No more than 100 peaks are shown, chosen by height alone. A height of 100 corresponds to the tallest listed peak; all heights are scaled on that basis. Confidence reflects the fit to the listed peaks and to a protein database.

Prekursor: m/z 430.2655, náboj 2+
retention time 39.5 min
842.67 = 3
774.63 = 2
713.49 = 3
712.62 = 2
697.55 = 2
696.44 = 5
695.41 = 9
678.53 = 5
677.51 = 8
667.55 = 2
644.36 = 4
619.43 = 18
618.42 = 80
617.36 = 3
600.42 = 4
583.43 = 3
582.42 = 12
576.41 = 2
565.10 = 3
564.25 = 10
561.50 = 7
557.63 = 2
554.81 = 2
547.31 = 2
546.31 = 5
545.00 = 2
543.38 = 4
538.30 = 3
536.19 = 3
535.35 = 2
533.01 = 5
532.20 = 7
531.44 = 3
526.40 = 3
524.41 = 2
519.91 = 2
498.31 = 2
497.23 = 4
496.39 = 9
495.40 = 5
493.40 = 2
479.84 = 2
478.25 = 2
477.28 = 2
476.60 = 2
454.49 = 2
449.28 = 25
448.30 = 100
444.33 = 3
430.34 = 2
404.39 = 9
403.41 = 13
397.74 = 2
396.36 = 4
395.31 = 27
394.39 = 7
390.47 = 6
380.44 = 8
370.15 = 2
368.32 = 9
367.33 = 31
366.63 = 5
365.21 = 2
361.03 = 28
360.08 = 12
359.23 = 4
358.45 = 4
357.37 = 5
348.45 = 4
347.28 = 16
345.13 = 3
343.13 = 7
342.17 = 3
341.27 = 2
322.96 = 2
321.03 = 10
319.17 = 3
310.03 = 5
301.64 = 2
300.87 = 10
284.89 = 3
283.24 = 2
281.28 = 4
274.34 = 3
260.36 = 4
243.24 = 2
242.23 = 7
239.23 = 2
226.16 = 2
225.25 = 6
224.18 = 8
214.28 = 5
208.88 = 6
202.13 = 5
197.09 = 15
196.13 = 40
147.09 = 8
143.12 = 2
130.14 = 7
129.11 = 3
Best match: QIGLTSLK
Assignment confidence: near certain
Other possibilities: -
Modifications: none
Molecular formula: C38H70N10O12
Calculated monoisotopic mass: 858.5175 Da
Precursor error: -1.2 ppm
Neutral mass: 858.516 Da
Identified fragments: 147.09 = y(1); 260.36 = y(2); 347.28 = y(3); 448.30 = y(4); 618.42 = y(6); 129.11 = y(1)-H2O; 130.14 = y(1)-NH3; 543.38 = y(5)-H2O; 224.18 = b(2)-H2O; 395.31 = b(4)-NH3; 495.40 = b(5)-H2O; 496.39 = b(5)-NH3; 582.42 = b(6)-H2O; 695.41 = b(7)-H2O; 214.28 = a(2); 396.36 = b(4)-NH3 iso1; 449.28 = y(4) iso1; 497.23 = b(5)-NH3 iso1; 619.43 = y(6) iso1

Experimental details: Species sampled: Sus scrofa domesticus. Experimental condition: strain: Pietrain; material: ejaculated spermatozoa; health: mature fertile; fraction: gel band 3; extract: SDS extraction, SDS-PAGE in-gel tryptic digest. Digestion: trypsin. These are CID spectra acquired on LTQ Orbitrap Velos. Low-resolution MS/MS; allow 0.5 m/z on fragment masses.